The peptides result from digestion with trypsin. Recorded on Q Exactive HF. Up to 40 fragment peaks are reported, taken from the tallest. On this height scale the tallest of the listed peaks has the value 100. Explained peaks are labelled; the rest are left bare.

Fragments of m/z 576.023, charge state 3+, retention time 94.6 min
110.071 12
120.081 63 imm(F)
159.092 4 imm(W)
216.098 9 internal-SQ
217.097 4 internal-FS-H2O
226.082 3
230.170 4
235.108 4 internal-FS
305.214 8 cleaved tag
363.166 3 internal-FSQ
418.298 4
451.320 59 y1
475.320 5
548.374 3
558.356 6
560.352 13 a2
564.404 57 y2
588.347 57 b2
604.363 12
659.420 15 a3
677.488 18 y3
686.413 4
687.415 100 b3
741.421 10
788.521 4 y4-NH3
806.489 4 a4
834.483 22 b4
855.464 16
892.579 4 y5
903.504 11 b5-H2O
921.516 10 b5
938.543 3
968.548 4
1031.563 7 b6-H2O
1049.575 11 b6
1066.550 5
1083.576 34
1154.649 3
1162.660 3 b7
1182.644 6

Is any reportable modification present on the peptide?
Yes, it has a TMTpro tag on the N-terminus and a TMTpro tag on K9.

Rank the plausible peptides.
(tmtpro)-PWVFSQLIK(tmtpro) - 99%